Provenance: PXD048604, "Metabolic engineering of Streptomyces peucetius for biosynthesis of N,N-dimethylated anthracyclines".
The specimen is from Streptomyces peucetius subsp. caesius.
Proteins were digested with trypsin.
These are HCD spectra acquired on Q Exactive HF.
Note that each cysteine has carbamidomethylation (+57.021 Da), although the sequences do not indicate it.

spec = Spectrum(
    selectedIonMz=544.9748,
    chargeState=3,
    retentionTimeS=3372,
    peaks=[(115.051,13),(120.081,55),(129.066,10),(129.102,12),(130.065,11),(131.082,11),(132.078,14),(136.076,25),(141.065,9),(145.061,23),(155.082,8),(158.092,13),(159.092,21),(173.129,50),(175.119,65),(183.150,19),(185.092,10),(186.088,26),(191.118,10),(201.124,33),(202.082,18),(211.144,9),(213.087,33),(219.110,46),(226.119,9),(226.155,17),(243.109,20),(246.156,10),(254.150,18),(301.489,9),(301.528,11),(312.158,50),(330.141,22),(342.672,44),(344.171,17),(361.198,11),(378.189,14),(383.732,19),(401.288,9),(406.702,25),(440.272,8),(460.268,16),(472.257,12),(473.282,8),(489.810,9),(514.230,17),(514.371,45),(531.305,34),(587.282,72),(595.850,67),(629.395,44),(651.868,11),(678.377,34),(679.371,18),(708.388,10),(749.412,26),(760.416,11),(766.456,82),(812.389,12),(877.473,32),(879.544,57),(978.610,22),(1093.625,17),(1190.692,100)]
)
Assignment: ISGGQPDVLHDLLLR
ID confidence: very high
Precursor error: +1.9 ppm; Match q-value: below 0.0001; Precursor neutral mass: 1631.903 Da
What each peak is: {"y10": 1190.692, "y6": 766.456, "y10++": 595.850, "y1": 175.119, "y7": 879.544, "a2": 173.129, "internal PDV": 312.158, "y4": 514.371, "y5": 629.395, "internal PD": 213.087, "b2": 201.124, "internal GQ": 186.088, "internal SG": 145.061, "y8": 978.610, "internal SGGQ": 330.141, "internal GGQ": 243.109, "y6++": 383.732, "internal SGG": 202.082, "y1-NH3": 158.092, "internal GG": 115.051, "y14++": 760.416, "y13-NH3++": 708.388, "internal PD-CO": 185.092, "y3": 401.288, "internal QP": 226.119, "y8++": 489.810, "y7++": 440.272}